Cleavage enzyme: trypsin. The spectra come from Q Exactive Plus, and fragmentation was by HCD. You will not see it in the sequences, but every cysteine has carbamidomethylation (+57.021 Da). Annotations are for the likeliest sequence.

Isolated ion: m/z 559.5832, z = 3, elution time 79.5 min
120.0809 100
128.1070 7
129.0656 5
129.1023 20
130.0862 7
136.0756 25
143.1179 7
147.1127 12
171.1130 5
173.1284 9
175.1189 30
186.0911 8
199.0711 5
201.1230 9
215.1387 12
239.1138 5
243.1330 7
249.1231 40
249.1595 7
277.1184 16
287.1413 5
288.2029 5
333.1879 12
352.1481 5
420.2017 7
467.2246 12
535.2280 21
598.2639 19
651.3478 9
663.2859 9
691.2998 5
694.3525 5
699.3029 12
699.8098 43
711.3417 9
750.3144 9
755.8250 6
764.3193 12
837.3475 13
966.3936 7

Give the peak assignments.
y1+: 175.12
b2+: 239.11
y3+: 420.20
b4+: 467.22
y4+: 535.23
b5+: 598.26
y5+: 663.29
b6+: 711.34
y6+: 750.31
y7+: 837.35
y8+: 966.39

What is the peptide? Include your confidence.
HTLDMLESSQDNMR [near certain, 99%]

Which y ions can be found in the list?
y1, y3, y4, y5, y6, y7 and y8.

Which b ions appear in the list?
b2, b4, b5 and b6.